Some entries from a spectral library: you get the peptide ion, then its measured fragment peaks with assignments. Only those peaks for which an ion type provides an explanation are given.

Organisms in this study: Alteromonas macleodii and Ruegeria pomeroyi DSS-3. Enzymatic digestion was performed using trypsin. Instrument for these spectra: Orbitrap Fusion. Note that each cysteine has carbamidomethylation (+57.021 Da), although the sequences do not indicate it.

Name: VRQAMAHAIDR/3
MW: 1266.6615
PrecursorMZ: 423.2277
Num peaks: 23
157.134 4 internal AI-CO
158.093 10 y1-NH3
175.119 78 y1
181.109 12 internal AH-CO
185.129 3 internal AI
209.104 47 internal AH
239.151 11 b2-NH3
256.178 3 b2
273.120 10 y2-NH3
306.167 37 y5 2+
322.188 16 internal HAI
397.710 21 b7 2+
403.229 22 y3
433.227 9 b8 2+
455.273 23 b4
474.268 100 y4
547.288 9 b10 2+
558.321 16 a5
586.315 25 b5
611.326 19 y5
629.359 40 a6
657.352 63 b6
682.364 8 y6
Assignment confidence: 99%

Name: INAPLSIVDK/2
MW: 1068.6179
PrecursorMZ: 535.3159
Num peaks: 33
158.092 10 internal NA-CO
169.097 4 internal AP
173.128 4 internal LS-CO
183.113 20 internal LS-H2O
183.149 13 internal PL-CO
186.087 8 internal NA
200.139 11 a2
201.123 10 internal LS
211.107 22 b2-NH3
211.143 11 internal PL
228.134 100 b2
262.139 17 y2
272.161 3 y5-H2O 2+
280.165 11 internal PLS-H2O
282.144 6 b3-NH3
282.180 3 internal APL
298.175 16 internal PLS
299.171 23 b3
361.207 21 y3
369.214 4 internal APLS
386.234 25 y7 2+
411.260 13 internal PLSI
415.218 3 internal SIVD
474.293 10 y4
510.330 8 internal PLSIV
561.322 29 y5
578.330 3 b6-H2O
625.352 11 internal PLSIVD
674.407 22 y6
771.460 79 y7
842.496 42 y8
939.513 10 y9-NH3
956.539 27 y9
Assignment confidence: 99%

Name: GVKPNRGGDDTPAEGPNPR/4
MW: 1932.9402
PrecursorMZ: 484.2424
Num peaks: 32
155.082 4 internal GP
157.098 6 b2
169.098 11 internal PA
175.120 11 y1
212.104 10 internal PN
242.138 24 y4 2+
255.146 24 y2-NH3
270.649 10 y5 2+
272.173 42 y2
298.141 8 internal PAE
355.161 3 internal PAEG
368.204 3 y3-H2O
369.189 9 y3-NH3
386.216 23 y3
413.195 3 y16 4+
419.215 5 y8 2+
441.238 6 b9 2+
498.749 33 b10 2+
523.266 6 y5-NH3
540.290 100 y5
549.273 71 b11 2+
597.277 8 internal PNRGGD
597.798 7 b12 2+
633.318 15 b13 2+
651.323 17 y6-H2O
669.334 54 y6
722.359 4 y7-H2O
740.370 20 y7
837.417 4 y8
996.490 8 b10
1079.528 5 b11-H2O
1097.536 7 b11
Assignment confidence: 99%

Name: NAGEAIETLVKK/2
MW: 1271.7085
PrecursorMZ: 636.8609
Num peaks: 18
158.092 100 a2
169.061 17 b2-NH3
186.087 99 b2
226.082 13 b3-NH3
243.108 21 b3
258.108 33 internal AGE
275.208 32 y2
372.149 16 b4
374.275 19 y3
443.188 10 b5
544.323 14 y10 2+
579.842 12 y11 2+
588.408 24 y5
717.451 41 y6
830.540 31 y7
901.569 48 y8
1030.616 15 y9
1087.635 63 y10
Assignment confidence: 95%

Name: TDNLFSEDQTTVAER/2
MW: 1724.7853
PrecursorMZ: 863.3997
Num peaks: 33
158.092 3 y1-NH3
171.112 4 internal VA
175.119 27 y1
200.139 17 internal NL-CO
217.081 25 b2
228.134 9 internal NL
230.076 7 internal DN
303.128 4 a3
304.159 6 y2
313.114 7 b3-H2O
331.124 74 b3
343.160 7 internal DNL
375.198 31 y3
416.214 21 a4
444.211 32 b4
474.264 10 y4
563.280 3 a5
573.264 3 b5-H2O
574.251 3 b5-NH3
575.313 10 y5
591.275 4 b5
676.364 16 y6
787.391 6 y7-NH3
804.424 25 y7
919.446 28 y8
1048.484 23 y9
1118.498 8 y10-NH3
1135.521 100 y10
1264.575 9 y11-H2O
1265.559 6 y11-NH3
1282.589 81 y11
1395.681 7 y12
1396.673 8 y12 isotope
Assignment confidence: 99%

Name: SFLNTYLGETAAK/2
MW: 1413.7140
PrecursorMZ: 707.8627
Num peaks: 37
198.087 3 internal NT-H2O
200.139 5 y2-H2O
201.123 2 y2-NH3
207.113 100 a2
216.098 8 internal NT
218.150 9 y2
228.134 11 internal LN
233.164 12 internal FL-CO
235.107 62 b2
237.124 3 internal TY-CO
247.108 2 internal TY-H2O
261.159 7 internal FL
265.118 3 internal TY
289.186 8 y3
311.171 5 internal LNT-H2O
329.181 6 internal LNT
348.191 8 b3
361.151 3 internal NTY-H2O
379.160 4 internal NTY
390.234 18 y4
519.278 5 y5
525.266 5 y10-H2O 2+
525.760 3 y10-NH3 2+
545.269 2 b5-H2O
546.257 3 b5-NH3
563.284 3 b5
576.298 38 y6
582.306 2 y11-NH3 2+
689.381 31 y7
852.445 26 y8
935.482 3 y9-H2O
953.493 22 y9
1049.524 7 y10-H2O
1050.514 13 y10-NH3
1067.536 29 y10
1163.597 6 y11-NH3
1180.617 13 y11
Assignment confidence: 99%